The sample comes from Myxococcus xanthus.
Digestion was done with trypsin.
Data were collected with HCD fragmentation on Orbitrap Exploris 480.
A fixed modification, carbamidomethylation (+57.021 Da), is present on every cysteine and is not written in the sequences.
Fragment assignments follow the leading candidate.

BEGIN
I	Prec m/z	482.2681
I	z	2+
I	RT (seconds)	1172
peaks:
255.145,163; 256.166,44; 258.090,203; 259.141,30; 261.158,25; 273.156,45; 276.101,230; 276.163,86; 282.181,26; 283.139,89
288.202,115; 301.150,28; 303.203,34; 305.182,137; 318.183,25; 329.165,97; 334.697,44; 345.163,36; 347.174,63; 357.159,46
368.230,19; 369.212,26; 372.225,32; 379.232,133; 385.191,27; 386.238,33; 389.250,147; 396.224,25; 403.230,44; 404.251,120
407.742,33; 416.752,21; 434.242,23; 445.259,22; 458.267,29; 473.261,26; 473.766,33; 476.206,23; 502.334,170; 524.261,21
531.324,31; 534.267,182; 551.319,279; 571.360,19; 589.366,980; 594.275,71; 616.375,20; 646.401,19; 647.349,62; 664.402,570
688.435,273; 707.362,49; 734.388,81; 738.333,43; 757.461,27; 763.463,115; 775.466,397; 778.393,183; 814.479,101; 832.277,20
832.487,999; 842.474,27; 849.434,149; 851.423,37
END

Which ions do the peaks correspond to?
y2 276.163 | y3 389.250 | y4 502.334 | y5 589.366 | y6 688.435 | y7 775.466 | y8 832.487 | y8²⁺ 416.752 | b3 276.101 | y2-NH3 259.141 | y3-NH3 372.225 | y5-H2O 571.360 | y7-H2O 757.461 | y7-H2O²⁺ 379.232 | y8-H2O 814.479 | y8-H2O²⁺ 407.742 | b3-H2O 258.090 | b4-H2O 357.159 | precursor-H2O²⁺ 473.261

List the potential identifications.
MGSVSLLTR, probability 99%
Looks chimeric with: GGSVLFVGTK/2 at m/z 482.78, with b4 301.150 | y3 305.182 | y4 404.251 | y5 551.319 | y6 664.402